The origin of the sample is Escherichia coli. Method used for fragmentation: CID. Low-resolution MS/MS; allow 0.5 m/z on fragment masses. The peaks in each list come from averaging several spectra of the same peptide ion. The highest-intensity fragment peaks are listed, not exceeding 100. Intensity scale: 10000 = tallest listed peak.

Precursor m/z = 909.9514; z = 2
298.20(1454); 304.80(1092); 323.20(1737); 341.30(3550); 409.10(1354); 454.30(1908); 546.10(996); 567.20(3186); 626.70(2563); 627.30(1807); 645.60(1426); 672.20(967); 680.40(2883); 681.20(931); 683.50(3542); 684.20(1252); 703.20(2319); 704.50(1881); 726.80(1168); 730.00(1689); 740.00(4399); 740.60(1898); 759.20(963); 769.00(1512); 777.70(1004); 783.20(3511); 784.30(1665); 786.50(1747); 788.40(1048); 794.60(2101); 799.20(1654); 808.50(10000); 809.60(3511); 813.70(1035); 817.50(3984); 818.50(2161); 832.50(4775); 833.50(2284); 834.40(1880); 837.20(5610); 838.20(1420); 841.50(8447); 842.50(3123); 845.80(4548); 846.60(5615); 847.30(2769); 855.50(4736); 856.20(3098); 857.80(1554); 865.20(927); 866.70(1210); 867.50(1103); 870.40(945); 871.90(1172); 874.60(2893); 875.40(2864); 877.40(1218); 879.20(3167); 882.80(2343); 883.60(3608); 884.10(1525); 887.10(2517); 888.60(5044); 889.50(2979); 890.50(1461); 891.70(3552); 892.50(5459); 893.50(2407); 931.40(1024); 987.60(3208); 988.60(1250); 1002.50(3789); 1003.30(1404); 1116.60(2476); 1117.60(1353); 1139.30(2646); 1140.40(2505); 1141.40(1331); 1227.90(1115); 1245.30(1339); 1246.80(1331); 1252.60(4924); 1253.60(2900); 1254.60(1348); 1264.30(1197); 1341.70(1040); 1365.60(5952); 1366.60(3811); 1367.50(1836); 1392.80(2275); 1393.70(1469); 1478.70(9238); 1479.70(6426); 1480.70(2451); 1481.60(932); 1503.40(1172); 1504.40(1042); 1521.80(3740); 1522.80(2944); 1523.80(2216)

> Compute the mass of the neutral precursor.
1817.888 Da, where the mass equals 2 times (m/z − 1.00728).

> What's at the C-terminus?
Lysine, K.

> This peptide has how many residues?
A total of 15 residues.

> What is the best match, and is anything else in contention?
HC[+57.0215]EFEEVAHLLIHGK
Confidence in the match: 0.99
Not ruled out: -

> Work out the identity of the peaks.
b(2) at 298.20, y(3)-H2O at 323.20, y(3) at 341.30, y(4) at 454.30, y(6) at 680.40, b(11)++ at 683.50, b(5) at 703.20, b(12)++ at 740.00, b(13)++ at 808.50, y(7) at 817.50, y(7) isotope at 818.50, y(14)++ at 841.50, y(8) at 888.60, y(8) isotope at 889.50, b(7) at 931.40, y(9) at 987.60, y(9) isotope at 988.60, b(8) at 1002.50, y(10) at 1116.60, y(10) isotope at 1117.60, b(10) at 1252.60, b(10) isotope at 1253.60, b(11) at 1365.60, b(11) isotope at 1366.60, y(12) at 1392.80, y(12) isotope at 1393.70, b(12) at 1478.70, b(12) isotope at 1479.70, y(13) at 1521.80, y(13) isotope at 1522.80

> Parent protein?
2-methylcitrate synthase (prpC, P31660), residues 55 to 69.